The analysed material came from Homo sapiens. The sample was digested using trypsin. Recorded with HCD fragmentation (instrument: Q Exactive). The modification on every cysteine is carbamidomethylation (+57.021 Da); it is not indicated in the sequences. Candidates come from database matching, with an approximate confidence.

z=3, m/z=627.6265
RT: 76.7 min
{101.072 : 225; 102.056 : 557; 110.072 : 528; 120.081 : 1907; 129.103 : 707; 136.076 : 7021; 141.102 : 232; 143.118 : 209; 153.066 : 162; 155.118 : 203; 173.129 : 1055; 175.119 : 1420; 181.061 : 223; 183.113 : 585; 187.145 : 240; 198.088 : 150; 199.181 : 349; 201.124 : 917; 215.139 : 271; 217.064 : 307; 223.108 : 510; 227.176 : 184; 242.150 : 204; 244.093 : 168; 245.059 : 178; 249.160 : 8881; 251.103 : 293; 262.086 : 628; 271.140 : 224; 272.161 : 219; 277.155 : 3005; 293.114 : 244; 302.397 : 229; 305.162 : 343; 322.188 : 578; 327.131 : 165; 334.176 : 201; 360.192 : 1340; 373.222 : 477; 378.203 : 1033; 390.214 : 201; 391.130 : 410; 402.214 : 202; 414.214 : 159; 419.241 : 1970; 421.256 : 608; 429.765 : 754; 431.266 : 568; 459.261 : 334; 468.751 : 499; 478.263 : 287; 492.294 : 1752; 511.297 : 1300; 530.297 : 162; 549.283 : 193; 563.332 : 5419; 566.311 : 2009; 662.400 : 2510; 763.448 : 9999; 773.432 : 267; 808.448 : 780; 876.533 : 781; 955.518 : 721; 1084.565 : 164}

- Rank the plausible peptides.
  M[+15.9949]NEGVSYEFK[+114.0429]FPFR, probability 0.99

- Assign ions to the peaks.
  175.119 [y1], 322.188 [y2], 419.241 [y3], 566.311 [y4], 808.448 [y5], 955.518 [y6], 478.263 [y6^2], 1084.565 [y7], 262.086 [b2], 391.130 [b3], 305.162 [y2-NH3], 402.214 [y3-NH3], 549.283 [y4-NH3], 198.088 [b2-CH4SO], 245.059 [b2-NH3], 327.131 [b3-CH4SO], 102.056 [imm E], 120.081 [imm F], 136.076 [imm Y]

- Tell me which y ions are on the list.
  y1, y2, y3, y4, y5, y6 and y7.

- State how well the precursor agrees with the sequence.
  The m/z should be 627.6260 in theory, so the error is +0.7 ppm.